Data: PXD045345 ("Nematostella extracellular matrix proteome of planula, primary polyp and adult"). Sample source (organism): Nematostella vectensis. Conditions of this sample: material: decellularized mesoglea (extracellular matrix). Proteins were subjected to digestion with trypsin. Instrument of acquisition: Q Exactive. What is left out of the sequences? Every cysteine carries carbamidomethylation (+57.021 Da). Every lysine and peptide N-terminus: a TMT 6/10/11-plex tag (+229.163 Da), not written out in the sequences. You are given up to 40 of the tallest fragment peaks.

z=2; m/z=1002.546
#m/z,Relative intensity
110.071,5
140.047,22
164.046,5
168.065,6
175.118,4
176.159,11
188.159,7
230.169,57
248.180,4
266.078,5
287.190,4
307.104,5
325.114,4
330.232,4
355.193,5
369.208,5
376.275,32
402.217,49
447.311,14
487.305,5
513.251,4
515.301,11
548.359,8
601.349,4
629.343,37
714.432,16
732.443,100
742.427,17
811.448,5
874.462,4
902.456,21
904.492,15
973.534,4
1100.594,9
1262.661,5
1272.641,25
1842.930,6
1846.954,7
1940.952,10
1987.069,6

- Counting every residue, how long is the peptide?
  Length: 15 residues.

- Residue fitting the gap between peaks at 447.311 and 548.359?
  A residue mass of 101.048, that of threonine (T), matches the observed gap of 101.048.

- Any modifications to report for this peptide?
  None.

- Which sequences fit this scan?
  GDINICVVGDPSTAK
Probability: 0.99
Competing matches: nothing close

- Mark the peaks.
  [(230.169, "tag ion"), (287.190, "b(1)"), (376.275, "y(1)"), (402.217, "b(2)"), (447.311, "y(2)"), (487.305, "a(3)"), (515.301, "b(3)"), (548.359, "y(3)"), (601.349, "a(4)"), (629.343, "b(4)"), (714.432, "y(5)-H2O"), (732.443, "y(5)"), (742.427, "b(5)"), (874.462, "a(6)"), (902.456, "b(6)"), (904.492, "y(7)"), (1100.594, "b(8)"), (1262.661, "y(10)"), (1272.641, "b(10)")]

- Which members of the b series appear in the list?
  b1, b2, b3, b4, b5, b6, b8 and b10.

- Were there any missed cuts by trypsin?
  No site was missed.

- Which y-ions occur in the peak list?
  y1, y2, y3, y5, y7 and y10.